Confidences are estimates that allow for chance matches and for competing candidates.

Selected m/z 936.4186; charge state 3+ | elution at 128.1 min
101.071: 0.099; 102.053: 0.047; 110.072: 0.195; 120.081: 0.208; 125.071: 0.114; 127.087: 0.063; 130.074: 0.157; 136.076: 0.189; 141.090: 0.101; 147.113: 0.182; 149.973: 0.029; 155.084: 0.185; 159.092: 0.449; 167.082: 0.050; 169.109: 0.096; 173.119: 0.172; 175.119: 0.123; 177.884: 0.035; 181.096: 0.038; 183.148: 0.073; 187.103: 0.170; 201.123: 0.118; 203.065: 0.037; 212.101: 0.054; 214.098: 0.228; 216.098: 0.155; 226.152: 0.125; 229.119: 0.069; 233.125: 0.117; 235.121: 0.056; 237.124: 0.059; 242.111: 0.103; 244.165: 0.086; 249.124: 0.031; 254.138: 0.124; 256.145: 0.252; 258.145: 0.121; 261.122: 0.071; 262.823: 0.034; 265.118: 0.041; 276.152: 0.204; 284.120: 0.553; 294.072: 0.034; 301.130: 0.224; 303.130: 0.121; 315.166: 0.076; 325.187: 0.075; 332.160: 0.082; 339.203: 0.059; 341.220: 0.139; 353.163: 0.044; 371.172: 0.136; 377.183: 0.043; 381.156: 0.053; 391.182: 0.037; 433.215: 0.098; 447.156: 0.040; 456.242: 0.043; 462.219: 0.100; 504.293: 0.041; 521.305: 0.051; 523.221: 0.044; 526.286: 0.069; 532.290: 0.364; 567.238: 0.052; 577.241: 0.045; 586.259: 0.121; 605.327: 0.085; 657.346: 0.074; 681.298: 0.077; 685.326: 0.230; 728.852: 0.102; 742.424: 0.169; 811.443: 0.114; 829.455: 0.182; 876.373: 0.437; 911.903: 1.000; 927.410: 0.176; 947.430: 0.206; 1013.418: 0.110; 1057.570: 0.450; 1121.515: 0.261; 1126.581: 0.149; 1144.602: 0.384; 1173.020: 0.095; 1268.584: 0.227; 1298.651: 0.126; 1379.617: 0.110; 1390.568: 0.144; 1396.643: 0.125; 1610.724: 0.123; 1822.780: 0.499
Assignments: 911.90 (y16^2+); 1822.78 (y16); 159.09 (imm W); 876.37 (y8); 685.33 (int(PWSTNV)); 301.13 (b2); 120.08 (imm F); 276.15 (y2); 110.07 (imm H); 136.08 (imm Y); 147.11 (y1); 1390.57 (y12); 371.17 (int(PWS)); 303.13 (int(STN)); 258.15 (y2-H2O); 586.26 (int(PWSTN)); 1013.42 (y9); 462.22 (y4); 332.16 (int(PYA)); 315.17 (int(TNV)); 381.16 (b3-NH3); 567.24 (b4-NH3); 102.05 (imm E); 577.24 (y5); 391.18 (y3)
Putative IDs:
* WNPWSTNVPYATFTEHPMADADEK, 90%
Mods: none
Molecular formula: C127H175N31O40S
Monoisotopic mass: 2806.2333 Da
Precursor error: +0.2 ppm
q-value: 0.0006
Protein: Tumor protein p63 regulated 1 like (TPRG1L, F1P107)
Organism: Gallus gallus
Order not shown by the fragments: W1-N2, P3-V8, P9-T12, F13-E15, P17-A19

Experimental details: This sample is of Gallus gallus origin. Experimental condition: strain: specific-pathogen-free White Leghorn; material: spleen; time: 4 days post-infection. Enzymatic digestion was performed using trypsin. Instrument used: Q Exactive.